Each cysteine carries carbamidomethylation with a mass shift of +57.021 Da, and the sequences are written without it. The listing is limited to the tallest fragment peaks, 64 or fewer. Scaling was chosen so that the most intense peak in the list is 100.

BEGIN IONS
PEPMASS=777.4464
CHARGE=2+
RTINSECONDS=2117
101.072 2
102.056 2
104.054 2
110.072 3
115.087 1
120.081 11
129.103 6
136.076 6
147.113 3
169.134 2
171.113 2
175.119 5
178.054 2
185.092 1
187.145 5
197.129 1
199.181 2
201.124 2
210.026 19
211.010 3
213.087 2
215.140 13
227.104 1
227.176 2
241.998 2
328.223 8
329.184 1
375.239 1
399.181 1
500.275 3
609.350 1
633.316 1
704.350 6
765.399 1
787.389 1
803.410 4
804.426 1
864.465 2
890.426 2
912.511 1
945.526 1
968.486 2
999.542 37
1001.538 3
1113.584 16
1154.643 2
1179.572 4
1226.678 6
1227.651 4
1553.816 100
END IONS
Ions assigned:
175.119: y_1
633.316: y_6
704.350: y_7
999.542: y_10
500.275: y_10^2
1113.584: y_11
1226.678: y_12
215.140: b_2
328.223: b_3
197.129: b_2-18
187.145: a_2
Ranked matches: {"TLILNPVVACLAGGR": "confident"}
Modified residues: only the fixed ones | Monoisotopic mass: 1552.8759 Da | Error: +1.5 ppm | Backbone bonds with an ion: 7 of 14 | Protein's organism: Acanthamoeba castellanii | Precursor neutral mass: 1552.878 Da

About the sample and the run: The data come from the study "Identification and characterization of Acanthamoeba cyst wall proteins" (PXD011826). The sample derives from Acanthamoeba castellanii str. Neff. Sample details: strain: Neff; material: purified mature cyst walls. Proteins were subjected to digestion with trypsin.